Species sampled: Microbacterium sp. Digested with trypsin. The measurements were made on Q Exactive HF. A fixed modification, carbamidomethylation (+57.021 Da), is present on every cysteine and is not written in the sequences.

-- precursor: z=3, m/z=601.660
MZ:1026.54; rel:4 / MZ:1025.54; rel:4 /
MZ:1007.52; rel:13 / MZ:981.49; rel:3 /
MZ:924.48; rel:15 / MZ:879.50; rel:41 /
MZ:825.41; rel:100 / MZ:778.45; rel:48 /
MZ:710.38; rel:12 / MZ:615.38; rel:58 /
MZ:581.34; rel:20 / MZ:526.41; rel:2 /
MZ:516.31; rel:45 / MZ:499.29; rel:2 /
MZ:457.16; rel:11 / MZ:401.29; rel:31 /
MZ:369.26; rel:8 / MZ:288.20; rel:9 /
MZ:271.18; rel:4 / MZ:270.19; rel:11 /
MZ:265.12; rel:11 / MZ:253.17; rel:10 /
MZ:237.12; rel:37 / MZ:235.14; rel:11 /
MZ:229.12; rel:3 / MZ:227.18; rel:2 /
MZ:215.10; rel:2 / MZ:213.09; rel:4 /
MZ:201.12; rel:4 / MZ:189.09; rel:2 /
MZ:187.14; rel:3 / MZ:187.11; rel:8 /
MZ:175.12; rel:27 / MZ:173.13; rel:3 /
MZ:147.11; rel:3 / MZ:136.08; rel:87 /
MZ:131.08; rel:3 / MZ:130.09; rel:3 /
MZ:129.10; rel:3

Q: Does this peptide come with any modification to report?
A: No modifications to list.

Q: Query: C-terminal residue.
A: Residue: arginine (R).

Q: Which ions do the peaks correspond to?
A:
mz,ion
175.12,y1 +R
288.20,y2 +I
401.29,y3 +L
516.31,y4 +D
615.38,y5 +V
778.45,y6 +Y
879.50,y7 +T
270.19,b2 +LR
369.26,b3 +V
581.34,b5 +PD
710.38,b6 +E
825.41,b7 +D
924.48,b8 +V
1025.54,b9 +T
271.18,y2-NH3
499.29,y4-NH3
253.17,b2-NH3
1007.52,b9-H2O
173.13,VT-CO internal
187.11,DV-CO internal
201.12,VT internal
213.09,PD internal
215.10,DV internal
227.18,LI internal
229.12,DL internal
237.12,TY-CO internal
265.12,TY internal
457.16,PDED internal
136.08,Imm-Y
1026.54,b9+i

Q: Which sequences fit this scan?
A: LRVPDEDVTYVDLIR
Match probability: 99%

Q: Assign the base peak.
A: The m/z 825.41 peak is b7, meaning the first 7 residues (LRVPDED), charge 1+.

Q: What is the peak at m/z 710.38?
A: Assignment for m/z 710.38: b6, i.e. the first 6 residues (LRVPDE), charge 1+.

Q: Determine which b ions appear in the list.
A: b2, b3, b5, b6, b7, b8 and b9.

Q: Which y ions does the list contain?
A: y1, y2, y3, y4, y5, y6 and y7.